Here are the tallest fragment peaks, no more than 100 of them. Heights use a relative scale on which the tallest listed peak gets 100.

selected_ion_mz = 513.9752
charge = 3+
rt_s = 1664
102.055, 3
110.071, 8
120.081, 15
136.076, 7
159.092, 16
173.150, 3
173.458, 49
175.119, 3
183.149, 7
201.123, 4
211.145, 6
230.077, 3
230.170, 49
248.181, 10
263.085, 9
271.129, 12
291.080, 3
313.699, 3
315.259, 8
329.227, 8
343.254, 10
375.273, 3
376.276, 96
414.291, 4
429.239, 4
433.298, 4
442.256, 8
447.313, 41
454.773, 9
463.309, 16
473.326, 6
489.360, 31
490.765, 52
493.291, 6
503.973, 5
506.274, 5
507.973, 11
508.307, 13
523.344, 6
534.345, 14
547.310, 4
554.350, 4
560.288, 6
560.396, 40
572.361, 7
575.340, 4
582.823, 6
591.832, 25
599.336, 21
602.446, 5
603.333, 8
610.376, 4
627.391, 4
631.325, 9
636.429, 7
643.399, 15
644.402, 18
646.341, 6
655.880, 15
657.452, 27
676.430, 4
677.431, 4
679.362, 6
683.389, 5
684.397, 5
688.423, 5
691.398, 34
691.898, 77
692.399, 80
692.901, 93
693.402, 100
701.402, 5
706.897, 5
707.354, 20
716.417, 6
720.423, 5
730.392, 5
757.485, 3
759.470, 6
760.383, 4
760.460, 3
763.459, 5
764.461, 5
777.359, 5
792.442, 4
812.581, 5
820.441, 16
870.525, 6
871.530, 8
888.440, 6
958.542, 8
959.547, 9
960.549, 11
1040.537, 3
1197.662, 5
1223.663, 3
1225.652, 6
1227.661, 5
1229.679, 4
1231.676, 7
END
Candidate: (tmt)-IAASALSDIAK(tmt), carrying a sodium ion in place of a proton (+21.982 Da) at an undetermined site
Posterior probability: 90%
Protein match: Sperm-associated antigen 6 (SPAG6, O75602); Precursor neutral mass: 1538.904 Da
Marked peaks: 230.170 (intact tag) | 315.259 (a1) | 343.254 (b1) | 376.276 (y1) | 414.291 (b2) | 447.313 (y2) | 507.973 (precursor-H2O³⁺) | 508.307 (precursor-H2O³⁺ isotope) | 554.350 (b4-H2O) | 560.396 (y3) | 572.361 (b4) | 599.336 (y10²⁺) | 643.399 (b5) | 1197.662 (y10)

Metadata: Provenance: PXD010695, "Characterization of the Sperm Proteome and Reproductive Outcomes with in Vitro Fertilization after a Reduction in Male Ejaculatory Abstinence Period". In terms of species, the sample is from Homo sapiens. Conditions of this sample: material: sperm from semen; clinical group: normal. Proteins were cut into peptides with trypsin. The spectra come from Orbitrap Fusion, and fragmentation was by HCD.